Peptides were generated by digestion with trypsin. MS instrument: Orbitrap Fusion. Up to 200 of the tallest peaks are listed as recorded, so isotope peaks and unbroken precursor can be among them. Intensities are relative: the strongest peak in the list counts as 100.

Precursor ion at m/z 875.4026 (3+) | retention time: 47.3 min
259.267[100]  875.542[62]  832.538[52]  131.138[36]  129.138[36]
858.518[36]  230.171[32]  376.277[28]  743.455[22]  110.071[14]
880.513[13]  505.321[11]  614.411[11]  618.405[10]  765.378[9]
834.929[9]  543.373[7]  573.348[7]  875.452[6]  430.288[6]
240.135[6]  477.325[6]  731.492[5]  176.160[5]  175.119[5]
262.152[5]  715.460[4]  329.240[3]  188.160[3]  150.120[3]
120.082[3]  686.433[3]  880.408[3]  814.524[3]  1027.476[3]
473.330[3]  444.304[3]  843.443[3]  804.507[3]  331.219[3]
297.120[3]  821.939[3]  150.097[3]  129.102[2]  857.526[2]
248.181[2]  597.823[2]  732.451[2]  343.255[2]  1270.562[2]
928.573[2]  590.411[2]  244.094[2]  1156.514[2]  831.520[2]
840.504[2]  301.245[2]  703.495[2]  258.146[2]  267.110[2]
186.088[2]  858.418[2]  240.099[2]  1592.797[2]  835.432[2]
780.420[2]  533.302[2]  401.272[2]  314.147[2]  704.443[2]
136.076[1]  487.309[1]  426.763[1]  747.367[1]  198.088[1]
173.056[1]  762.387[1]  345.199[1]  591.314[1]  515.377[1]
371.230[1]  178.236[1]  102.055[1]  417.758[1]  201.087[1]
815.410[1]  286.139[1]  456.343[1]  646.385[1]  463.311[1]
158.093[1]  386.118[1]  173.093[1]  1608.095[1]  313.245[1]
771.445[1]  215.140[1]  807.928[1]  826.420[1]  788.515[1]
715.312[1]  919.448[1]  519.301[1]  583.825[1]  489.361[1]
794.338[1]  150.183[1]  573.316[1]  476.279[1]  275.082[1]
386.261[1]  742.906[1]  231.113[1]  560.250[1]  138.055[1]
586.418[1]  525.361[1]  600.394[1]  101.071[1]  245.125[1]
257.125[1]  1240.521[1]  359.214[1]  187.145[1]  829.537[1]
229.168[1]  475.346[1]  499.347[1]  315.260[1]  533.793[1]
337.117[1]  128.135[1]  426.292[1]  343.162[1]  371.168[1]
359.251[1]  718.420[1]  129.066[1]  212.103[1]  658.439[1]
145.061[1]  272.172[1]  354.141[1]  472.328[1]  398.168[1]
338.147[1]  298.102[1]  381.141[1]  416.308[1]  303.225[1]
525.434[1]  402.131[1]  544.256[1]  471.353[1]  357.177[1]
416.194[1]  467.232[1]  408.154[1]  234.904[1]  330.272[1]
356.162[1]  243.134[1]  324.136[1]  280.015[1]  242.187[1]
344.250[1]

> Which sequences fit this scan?
[+229.1629]-VTIAEHANEC[+57.0215]NEFDSSSIESR
P(correct): 90%

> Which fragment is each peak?
| m/z | ion |
|---|---|
| 175.119 | y1 |
| 262.152 | y2 |
| 591.314 | y5 |
| 765.378 | y7 |
| 880.408 | y8 |
| 1027.476 | y9 |
| 1156.514 | y10 |
| 1270.562 | y11 |
| 329.240 | b1 |
| 430.288 | b2 |
| 543.373 | b3 |
| 614.411 | b4 |
| 743.455 | b5 |
| 880.513 | b6 |
| 476.279 | b7^2 |
| 533.302 | b8^2 |
| 597.823 | b9^2 |
| 158.093 | y1-17 |
| 245.125 | y2-17 |
| 747.367 | y7-18 |
| 525.361 | b3-18 |
| 301.245 | a1 |
| 515.377 | a3 |
| 586.418 | a4 |
| 715.460 | a5 |
| 338.147 | internal-AEH |
| 102.055 | imm(E) |
| 110.071 | imm(H) |
| 120.082 | imm(F) |
| 230.171 | intact tag |
| 128.135 | reporter |
| 129.138 | reporter |
| 131.138 | reporter |